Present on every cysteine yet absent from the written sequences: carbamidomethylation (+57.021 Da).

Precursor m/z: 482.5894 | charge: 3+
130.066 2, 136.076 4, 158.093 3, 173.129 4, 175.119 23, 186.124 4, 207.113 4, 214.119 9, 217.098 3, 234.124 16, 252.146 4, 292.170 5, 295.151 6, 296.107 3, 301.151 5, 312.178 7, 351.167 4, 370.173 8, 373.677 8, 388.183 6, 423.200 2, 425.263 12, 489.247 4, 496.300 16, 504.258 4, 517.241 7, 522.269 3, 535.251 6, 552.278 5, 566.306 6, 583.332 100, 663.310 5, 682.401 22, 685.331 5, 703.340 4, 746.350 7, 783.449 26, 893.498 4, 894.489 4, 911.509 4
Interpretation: [+27.9949]-KGSSFQTVSALHR [0.85]
Modified residues: formylation on the N-terminus | Calculated mass: 1444.7423 Da | Precursor error: +2.8 ppm | Intensity explained: 81% | Cleavages seen: 11 of 12 | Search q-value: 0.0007 | Order not fixed by the main ion series: K1-G2
Peak labels: 158.09 is y1-17; 175.12 is y1; 186.12 is a2; 214.12 is b2; 292.17 is y5^2; 295.15 is y2-17; 301.15 is b3; 312.18 is y2; 370.17 is b4-18; 373.68 is b7-18^2; 388.18 is b4; 425.26 is y3; 496.30 is y4; 517.24 is b5-18; 535.25 is b5; 566.31 is y5-17; 583.33 is y5; 663.31 is b6; 682.40 is y6; 746.35 is b7-18; 783.45 is y7; 893.50 is y8-18; 894.49 is y8-17; 911.51 is y8

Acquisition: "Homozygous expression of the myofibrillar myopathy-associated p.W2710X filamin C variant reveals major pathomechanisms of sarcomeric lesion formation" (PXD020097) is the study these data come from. The material is from Mus musculus. Sample details: material: soleus muscle fiber sarcoplasm, laser-microdissected; extract: tryptic digest. Enzymatic digestion was performed using trypsin. These spectra were measured on Q Exactive.